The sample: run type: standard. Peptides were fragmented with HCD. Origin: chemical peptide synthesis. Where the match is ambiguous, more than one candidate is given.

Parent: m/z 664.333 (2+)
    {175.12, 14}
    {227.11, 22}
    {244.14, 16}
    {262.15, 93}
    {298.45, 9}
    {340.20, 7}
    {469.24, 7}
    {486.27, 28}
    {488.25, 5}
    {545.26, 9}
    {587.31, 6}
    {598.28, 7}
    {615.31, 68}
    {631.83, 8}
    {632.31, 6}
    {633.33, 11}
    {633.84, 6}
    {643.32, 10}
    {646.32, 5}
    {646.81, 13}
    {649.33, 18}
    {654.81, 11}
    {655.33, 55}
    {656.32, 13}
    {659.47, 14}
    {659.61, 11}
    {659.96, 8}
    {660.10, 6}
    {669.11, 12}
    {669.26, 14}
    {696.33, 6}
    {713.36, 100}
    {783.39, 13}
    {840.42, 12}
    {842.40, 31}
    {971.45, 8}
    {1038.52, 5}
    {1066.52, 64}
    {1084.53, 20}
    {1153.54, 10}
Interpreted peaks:
* 175.12 = y(1)
* 262.15 = y(2)
* 488.25 = y(4)
* 545.26 = y(5)
* 713.36 = y(7)
* 842.40 = y(8)
* 971.45 = y(9)
* 1084.53 = y(10)
* 244.14 = b(2)
* 486.27 = b(4)
* 615.31 = b(5)
* 783.39 = b(7)
* 840.42 = b(8)
* 469.24 = b(9)^2
* 1066.52 = b(10)
* 1153.54 = b(11)
* 696.33 = y(7)-17
* 227.11 = b(2)-17
* 340.20 = b(3)-17
* 598.28 = b(5)-17
* 587.31 = a(5)
* 1038.52 = a(10)
* 655.33 = precursor-18^2
Possible sequences:
#1 SRLEEPAGPESR | 0.99
Mods: none | Formula: C54H90N18O21 | Order not shown by the fragments: S1-R2, P6-A7